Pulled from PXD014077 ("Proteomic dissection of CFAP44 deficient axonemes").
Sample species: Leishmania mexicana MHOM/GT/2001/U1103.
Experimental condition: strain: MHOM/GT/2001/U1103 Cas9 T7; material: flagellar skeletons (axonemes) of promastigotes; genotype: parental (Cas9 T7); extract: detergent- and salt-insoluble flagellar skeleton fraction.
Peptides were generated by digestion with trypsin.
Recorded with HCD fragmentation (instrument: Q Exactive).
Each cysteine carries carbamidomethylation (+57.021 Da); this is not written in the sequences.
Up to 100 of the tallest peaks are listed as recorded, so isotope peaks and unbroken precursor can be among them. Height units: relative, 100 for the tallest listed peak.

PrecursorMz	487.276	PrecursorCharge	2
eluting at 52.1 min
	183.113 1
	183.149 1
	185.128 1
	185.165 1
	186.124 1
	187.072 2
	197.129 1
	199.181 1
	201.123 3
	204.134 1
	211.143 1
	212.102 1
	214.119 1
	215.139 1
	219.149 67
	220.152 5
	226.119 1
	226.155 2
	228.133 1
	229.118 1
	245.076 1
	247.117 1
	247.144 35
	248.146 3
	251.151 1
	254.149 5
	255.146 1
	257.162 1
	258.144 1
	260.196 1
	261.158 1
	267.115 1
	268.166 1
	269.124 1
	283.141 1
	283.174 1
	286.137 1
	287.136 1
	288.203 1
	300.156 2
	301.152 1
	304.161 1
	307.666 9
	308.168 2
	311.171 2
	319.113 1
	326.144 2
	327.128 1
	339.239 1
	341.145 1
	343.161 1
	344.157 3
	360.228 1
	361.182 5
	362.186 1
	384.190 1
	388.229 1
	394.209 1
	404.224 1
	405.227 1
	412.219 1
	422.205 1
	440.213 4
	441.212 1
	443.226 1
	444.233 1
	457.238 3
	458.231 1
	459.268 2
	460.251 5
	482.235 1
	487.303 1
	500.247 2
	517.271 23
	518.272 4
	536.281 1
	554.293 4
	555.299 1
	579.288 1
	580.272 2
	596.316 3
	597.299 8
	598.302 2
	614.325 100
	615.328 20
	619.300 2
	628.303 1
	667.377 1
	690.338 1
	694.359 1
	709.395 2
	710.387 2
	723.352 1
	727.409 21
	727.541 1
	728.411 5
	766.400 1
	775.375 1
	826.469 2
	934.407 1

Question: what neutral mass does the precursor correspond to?
972.537 Da [(m/z − 1.00728) × 2].

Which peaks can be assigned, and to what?
183.149 = int(IP-CO), 187.072 = int(GE), 211.143 = int(IP), 214.119 = int(GVG), 219.149 = a2, 220.152 = a2 M+1, 247.144 = b2, 248.146 = b2 M+1, 254.149 = int(PGV), 268.166 = int(IPG), 286.137 = int(VGE), 287.136 = y2-NH3, 304.161 = y2, 307.666 = y6++, 308.168 = y6++ M+1, 311.171 = int(PGVG), 343.161 = int(GVGE), 344.157 = y3-NH3, 360.228 = b3, 361.182 = y3, 362.186 = y3 M+1, 440.213 = int(PGVGE), 441.212 = int(PGVGE) M+1, 443.226 = y4-NH3, 444.233 = y4-NH3 M+1, 460.251 = y4, 500.247 = y5-NH3, 517.271 = y5, 518.272 = y5 M+1, 596.316 = y6-H2O, 597.299 = y6-NH3, 598.302 = y6-NH3 M+1, 614.325 = y6, 615.328 = y6 M+1, 709.395 = y7-H2O, 710.387 = y7-NH3, 727.409 = y7, 728.411 = y7 M+1, 826.469 = y8

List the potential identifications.
FVIPGVGER
Reliability: confident, 99%
Also possible: none

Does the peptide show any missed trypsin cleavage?
None were missed.

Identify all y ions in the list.
y2, y3, y4, y5, y6, y7 and y8.